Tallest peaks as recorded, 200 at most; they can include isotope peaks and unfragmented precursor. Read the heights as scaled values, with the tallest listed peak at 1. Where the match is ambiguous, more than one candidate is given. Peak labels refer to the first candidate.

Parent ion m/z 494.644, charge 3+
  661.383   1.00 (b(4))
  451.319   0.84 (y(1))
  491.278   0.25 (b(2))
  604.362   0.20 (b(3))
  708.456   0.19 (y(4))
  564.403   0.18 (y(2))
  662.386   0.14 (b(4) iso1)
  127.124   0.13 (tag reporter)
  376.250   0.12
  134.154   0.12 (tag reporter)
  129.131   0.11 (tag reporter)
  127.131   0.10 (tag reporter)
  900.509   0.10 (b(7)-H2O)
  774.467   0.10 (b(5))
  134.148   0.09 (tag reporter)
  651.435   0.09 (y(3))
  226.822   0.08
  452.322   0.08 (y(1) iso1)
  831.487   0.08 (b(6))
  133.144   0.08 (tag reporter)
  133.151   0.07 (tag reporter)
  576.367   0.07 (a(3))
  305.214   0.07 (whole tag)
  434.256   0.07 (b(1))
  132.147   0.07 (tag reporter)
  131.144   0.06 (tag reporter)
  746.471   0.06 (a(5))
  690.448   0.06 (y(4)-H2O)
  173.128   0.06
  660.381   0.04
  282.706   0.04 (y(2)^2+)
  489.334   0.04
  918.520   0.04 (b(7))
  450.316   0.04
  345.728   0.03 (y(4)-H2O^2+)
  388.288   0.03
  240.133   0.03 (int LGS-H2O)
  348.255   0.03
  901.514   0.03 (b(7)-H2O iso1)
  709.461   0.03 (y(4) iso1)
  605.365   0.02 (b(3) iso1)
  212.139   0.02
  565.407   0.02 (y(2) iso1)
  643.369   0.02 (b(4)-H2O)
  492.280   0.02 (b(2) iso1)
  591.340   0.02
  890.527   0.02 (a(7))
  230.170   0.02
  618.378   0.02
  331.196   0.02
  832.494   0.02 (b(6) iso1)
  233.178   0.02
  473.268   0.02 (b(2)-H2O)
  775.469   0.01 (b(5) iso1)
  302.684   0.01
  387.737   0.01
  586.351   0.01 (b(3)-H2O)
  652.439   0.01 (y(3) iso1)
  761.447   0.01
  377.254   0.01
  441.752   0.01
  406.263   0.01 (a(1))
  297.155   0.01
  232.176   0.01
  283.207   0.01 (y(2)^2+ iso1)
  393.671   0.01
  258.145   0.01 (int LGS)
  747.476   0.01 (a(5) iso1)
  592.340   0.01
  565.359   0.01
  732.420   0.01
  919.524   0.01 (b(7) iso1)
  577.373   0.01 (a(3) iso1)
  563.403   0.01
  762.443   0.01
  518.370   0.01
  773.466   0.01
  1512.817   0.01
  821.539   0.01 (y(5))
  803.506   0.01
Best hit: (tmtpro)-EGLGLGSLK(tmtpro)
Estimated confidence: very high, 99%
Monoisotopic mass: 1480.9110 Da
Intensity explained: 87%
Protein: ABC-type transport system involved in gliding motility (gldG, Q6MP41)
Residues: 230-238
Measured neutral mass: 1480.910 Da
Stretches of unproven order: none

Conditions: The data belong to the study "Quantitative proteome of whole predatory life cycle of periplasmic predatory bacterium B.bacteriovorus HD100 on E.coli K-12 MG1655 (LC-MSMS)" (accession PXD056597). Taxonomy: Bdellovibrio bacteriovorus HD100. Experimental condition: strain: HD100 and K-12 MG1655; material: cell pellet; genotype: wild type; medium: Ca/HEPES buffer. Enzymatic digestion was performed using trypsin. The measurements were made on Orbitrap Fusion Lumos.